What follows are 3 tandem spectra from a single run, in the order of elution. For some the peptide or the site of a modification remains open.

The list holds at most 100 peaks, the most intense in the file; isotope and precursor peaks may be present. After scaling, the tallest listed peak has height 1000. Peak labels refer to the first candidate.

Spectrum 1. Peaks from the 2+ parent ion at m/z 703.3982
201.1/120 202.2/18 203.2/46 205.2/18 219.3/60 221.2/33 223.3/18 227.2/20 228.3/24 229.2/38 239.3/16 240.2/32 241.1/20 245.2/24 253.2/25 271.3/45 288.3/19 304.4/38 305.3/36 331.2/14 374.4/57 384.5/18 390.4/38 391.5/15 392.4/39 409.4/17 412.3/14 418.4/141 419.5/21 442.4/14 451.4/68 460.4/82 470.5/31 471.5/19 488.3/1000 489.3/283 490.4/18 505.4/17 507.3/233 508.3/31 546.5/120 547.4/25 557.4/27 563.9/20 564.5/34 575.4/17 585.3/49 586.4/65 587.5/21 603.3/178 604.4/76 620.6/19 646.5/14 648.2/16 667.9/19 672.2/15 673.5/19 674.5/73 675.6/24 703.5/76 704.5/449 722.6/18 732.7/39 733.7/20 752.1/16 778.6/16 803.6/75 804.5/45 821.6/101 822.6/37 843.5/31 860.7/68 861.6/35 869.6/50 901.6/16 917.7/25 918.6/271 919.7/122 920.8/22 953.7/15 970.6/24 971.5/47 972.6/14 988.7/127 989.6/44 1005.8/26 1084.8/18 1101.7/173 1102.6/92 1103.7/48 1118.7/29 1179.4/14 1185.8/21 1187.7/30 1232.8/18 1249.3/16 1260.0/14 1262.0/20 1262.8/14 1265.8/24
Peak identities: 488.3 (y4+); 988.7 (y8+); 418.4 (b1+); 546.5 (b2+); 804.5 (b4+); 918.6 (b5+); 1118.7 (b7+); 271.3 (y2-NH3+); 470.5 (y4-H2O+); 843.5 (y7-NH3+); 970.6 (y8-H2O+); 971.5 (y8-NH3+); 1101.7 (b7-NH3+); 390.4 (a1+); 419.5 (b1+ 13C); 489.3 (y4+ 13C); 547.4 (b2+ 13C); 919.7 (b5+ 13C); 972.6 (y8-NH3+ 13C); 989.6 (y8+ 13C); 1102.6 (b7-NH3+ 13C)
Assignment: [iTRAQ8plex]-LQEENSILR
Estimated probability: 50%
Alternatives: [iTRAQ8plex]-LQEQVTDLR (25%)

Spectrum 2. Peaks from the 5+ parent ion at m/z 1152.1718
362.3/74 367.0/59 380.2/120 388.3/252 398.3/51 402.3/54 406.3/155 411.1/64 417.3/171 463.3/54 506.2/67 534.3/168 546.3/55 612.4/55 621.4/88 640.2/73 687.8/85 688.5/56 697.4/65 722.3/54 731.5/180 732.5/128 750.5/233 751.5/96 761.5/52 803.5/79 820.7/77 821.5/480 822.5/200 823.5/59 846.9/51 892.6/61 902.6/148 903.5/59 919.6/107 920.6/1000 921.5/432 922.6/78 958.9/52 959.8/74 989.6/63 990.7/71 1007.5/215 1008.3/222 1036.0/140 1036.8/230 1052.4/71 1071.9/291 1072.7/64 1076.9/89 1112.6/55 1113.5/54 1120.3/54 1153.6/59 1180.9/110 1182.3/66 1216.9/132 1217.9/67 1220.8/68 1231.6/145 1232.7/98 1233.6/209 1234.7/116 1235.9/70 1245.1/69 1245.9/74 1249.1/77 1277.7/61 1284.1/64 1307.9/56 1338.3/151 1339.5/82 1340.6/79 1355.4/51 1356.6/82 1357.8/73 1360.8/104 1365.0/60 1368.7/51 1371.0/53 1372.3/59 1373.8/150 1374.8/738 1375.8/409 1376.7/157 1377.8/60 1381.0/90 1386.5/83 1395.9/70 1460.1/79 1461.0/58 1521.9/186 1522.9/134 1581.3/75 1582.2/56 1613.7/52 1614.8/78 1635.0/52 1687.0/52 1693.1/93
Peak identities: none
Assignment: unknown

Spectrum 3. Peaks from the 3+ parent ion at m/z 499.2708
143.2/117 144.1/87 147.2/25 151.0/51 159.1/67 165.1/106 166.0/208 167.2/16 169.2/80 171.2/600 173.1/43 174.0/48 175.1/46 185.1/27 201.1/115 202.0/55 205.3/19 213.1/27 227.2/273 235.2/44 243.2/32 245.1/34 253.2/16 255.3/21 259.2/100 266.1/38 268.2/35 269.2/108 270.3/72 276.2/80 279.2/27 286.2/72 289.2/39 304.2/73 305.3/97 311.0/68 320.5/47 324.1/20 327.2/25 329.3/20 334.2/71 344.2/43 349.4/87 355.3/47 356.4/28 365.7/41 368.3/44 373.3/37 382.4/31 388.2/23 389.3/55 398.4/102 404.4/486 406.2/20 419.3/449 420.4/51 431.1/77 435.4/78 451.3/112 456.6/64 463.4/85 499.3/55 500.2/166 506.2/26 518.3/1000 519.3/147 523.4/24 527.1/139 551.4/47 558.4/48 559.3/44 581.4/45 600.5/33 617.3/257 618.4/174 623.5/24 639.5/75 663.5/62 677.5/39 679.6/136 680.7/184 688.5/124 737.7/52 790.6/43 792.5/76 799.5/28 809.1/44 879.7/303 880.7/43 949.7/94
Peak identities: 304.2 (y2+); 419.3 (y3+); 518.3 (y4+); 617.3 (y5+); 688.5 (y6+); 404.4 (b1+); 679.6 (b3+); 879.7 (b5+); 286.2 (y2-H2O+); 790.6 (b4-H2O+); 420.4 (y3+ 13C); 519.3 (y4+ 13C); 880.7 (b5+ 13C)
Assignment: [iTRAQ8plex]-VFQEAVVDER
Estimated probability: 99%
Monoisotopic mass: 1494.7985 Da; Bond coverage: 7 of 9

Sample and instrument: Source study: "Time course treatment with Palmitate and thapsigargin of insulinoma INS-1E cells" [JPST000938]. Sample source (organism): Rattus rattus. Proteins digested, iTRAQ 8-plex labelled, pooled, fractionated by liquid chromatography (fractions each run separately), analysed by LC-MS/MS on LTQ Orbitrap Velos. Proteolysis: trypsin. Measured on LTQ Orbitrap Velos (CID). Fragments were measured at unit resolution, so match them within 0.5 m/z.